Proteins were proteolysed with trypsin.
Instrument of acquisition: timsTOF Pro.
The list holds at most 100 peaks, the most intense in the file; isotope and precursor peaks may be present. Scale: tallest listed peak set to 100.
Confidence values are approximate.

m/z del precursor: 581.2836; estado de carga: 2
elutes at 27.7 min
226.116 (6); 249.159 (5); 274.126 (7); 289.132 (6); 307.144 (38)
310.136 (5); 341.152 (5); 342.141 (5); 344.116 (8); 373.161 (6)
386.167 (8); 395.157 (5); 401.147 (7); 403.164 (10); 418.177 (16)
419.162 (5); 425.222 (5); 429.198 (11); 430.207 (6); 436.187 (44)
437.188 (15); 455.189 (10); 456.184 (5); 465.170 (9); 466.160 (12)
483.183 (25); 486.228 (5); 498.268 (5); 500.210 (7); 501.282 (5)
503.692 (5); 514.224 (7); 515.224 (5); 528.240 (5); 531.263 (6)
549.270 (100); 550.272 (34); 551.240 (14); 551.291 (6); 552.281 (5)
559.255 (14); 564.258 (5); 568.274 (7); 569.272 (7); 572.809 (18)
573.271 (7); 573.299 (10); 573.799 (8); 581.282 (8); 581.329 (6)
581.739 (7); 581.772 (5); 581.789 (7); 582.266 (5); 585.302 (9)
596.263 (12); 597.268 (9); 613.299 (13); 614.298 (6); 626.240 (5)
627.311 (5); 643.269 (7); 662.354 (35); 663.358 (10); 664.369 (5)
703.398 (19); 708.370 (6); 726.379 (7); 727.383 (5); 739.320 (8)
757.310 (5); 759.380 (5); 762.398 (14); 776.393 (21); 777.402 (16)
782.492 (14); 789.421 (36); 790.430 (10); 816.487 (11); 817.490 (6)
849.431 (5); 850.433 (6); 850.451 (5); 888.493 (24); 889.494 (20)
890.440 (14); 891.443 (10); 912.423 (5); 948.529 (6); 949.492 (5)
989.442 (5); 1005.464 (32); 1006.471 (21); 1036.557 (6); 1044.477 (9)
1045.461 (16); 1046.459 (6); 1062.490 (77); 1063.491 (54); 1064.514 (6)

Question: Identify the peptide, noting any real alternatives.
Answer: {"VGDNNILEC(cam)K": 0.99}

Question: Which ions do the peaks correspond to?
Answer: y2-H2O (289.13) | y2 (307.14) | b4 (386.17) | internal-LEC(cam) (403.16) | y3-H2O (418.18) | y3-NH3 (419.16) | y3 (436.19) | y3+i (437.19) | b5-NH3 (483.18) | b5 (500.21) | y4-H2O (531.26) | y4 (549.27) | y4+i (550.27) | prec(2+) (581.28) | a6 (585.30) | b6-NH3 (596.26) | b6-NH3+i (597.27) | b6 (613.30) | b6+i (614.30) | y5 (662.35) | y5+i (663.36) | b7-H2O (708.37) | b7 (726.38) | b7+i (727.38) | y6 (776.39) | y6+i (777.40) | y7 (890.44) | y7+i (891.44) | y8 (1005.46) | y8+i (1006.47) | y9-H2O (1044.48) | y9-NH3 (1045.46) | y9-NH3+i (1046.46) | y9 (1062.49) | y9+i (1063.49)

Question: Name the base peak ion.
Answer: You are looking at y4 at m/z 549.270, which corresponds to the last 4 residues (LECK), charge 1+.

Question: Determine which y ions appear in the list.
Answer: y2, y3, y4, y5, y6, y7, y8 and y9.

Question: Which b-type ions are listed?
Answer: b4, b5, b6 and b7.

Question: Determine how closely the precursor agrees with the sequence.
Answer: Computed m/z 581.2821, giving +2.6 ppm error.